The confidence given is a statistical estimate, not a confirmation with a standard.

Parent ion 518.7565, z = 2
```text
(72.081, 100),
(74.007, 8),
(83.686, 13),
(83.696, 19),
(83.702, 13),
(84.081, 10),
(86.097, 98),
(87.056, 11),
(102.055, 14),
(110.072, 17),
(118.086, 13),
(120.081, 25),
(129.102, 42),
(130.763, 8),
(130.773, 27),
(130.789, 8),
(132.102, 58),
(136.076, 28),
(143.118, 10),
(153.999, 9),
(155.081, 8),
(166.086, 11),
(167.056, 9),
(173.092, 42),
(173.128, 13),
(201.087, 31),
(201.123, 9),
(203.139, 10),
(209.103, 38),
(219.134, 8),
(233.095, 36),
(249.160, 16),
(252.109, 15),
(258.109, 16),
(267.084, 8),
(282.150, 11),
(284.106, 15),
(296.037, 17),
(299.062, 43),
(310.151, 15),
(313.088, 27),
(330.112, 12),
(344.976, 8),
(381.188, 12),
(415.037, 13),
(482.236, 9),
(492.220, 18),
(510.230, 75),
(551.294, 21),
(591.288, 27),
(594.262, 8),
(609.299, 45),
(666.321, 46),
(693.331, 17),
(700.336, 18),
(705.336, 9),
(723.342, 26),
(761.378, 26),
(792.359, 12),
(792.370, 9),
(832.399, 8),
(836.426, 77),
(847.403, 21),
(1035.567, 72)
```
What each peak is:
y1 +F	166.086
y4 +TQR	551.294
y5 +D	666.321
y7 +GL	836.426
b2 +AE	201.087
b3 +G	258.109
a2	173.092
Imm-L/I	86.097
Imm-E	102.055
Imm-F	120.081
Candidates:
1) AEGLDTQRF (near certain, 99%)
Modifications: none
Error: -0.1 ppm
Explained intensity: 25%
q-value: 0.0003
Protein: T-cell surface glycoprotein CD8 alpha chain (CD8A, P01732)
Neutral mass: 1035.498 Da

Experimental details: The sample analysed here came from Homo sapiens. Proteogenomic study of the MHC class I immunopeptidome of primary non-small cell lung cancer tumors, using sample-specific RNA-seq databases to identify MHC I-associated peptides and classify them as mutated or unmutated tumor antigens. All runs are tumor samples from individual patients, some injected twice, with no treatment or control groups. Sample conditions: material: lung tumor tissue; clinical group: non-small cell lung carcinoma; extract: MHC class I immunoprecipitation (W6/32), eluted peptides. The workflow contained no protease digestion step. Measured on orbitrap.